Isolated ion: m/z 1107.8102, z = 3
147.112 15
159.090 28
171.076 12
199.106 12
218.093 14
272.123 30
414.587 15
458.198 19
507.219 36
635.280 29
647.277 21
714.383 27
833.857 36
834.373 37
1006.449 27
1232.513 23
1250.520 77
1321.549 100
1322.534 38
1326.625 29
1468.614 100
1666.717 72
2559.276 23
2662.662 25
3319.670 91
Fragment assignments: 147.112 (y1) | 507.219 (y4) | 635.280 (y5) | 1006.449 (y8) | 1250.520 (y10) | 1321.549 (y11) | 1468.614 (y12) | 1666.717 (y14) | 833.857 (y14++) | 1232.513 (y10-H2O) | 171.076 (b2-H2O) | 272.123 (b3-H2O) | 458.198 (b4-H2O) | 199.106 (internal PT) | 159.090 (imm(W))
Peptide matches:
  STTWSEAQQYLMDNPTFAEDEELQNMDK [90%]
Mass error: -1.1 ppm
Share of listed intensity explained: 66%
Bond coverage: 8 of 27
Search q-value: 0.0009
Cleavage: one end was not made by the enzyme

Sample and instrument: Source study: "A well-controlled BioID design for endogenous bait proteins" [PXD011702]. Origin (species): Homo sapiens. Recorded for this sample: strain: HCT116; material: cells; treatment: doxorubicin and biotin; dose: doxorubicin 1 µM; biotin 50 µM; time: 24 h; medium: McCoy's 5A with dialyzed FBS; extract: streptavidin enrichment of biotinylated proteins. Proteins were subjected to digestion with trypsin. Data were collected on Q Exactive. Multiply charged fragments may be listed at their singly charged m/z, since the data were charge-deconvoluted.